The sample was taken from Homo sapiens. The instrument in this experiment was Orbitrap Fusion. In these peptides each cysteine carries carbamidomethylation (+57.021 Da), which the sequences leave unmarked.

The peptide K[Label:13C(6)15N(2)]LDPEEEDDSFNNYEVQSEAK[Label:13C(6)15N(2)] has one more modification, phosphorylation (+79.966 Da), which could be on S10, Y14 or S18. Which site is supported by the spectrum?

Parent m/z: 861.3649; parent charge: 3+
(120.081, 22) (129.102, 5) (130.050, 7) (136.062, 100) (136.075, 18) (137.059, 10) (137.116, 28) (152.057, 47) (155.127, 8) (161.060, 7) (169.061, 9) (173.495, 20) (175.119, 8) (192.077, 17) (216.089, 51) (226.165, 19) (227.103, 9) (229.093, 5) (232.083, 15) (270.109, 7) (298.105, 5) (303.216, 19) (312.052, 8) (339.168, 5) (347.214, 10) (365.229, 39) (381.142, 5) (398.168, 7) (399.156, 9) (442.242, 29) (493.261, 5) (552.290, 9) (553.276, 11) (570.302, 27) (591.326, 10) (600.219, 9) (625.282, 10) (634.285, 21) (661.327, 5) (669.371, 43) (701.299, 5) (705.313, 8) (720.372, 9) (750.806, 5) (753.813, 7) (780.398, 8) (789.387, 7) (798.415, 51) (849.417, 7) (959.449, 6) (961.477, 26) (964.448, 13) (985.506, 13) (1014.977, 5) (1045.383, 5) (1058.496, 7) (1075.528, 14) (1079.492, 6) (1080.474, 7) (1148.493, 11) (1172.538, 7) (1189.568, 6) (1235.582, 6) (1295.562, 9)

S10 bears the modification, and the peptide is K[Label:13C(6)15N(2)]LDPEEEDDS[Phospho]FNNYEVQSEAK[Label:13C(6)15N(2)]. y8 at 961.477, y9 at 1075.528 and y10 at 1189.568 can be matched with the modification on S10, but not with it on Y14. Ion(s) y4 at 442.242, y6 at 669.371 and y7 at 798.415: match for S10, no match for S18.

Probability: 0.99
Fragment matches: y1 = 155.127; y2 = 226.165; y4 = 442.242; y5 = 570.302; y6 = 669.371; y7 = 798.415; y8 = 961.477; y9 = 1075.528; y10 = 1189.568; b3 = 365.229; b5 = 591.326; b6 = 720.372; b7 = 849.417; b8 = 964.448; y1-H2O = 137.116; y5-H2O = 552.290; y5-NH3 = 553.276; y7-H2O = 780.398; y9-NH3 = 1058.496; y10-NH3 = 1172.538; b3-H2O = 347.214; b10-H3PO4 = 1148.493; b11-H3PO4 = 1295.562; b12-H3PO4++ = 705.313; internal-PE = 227.103; internal-NN = 229.093; internal-PEEED = 600.219; Imm-F = 120.081; Imm-Y = 136.075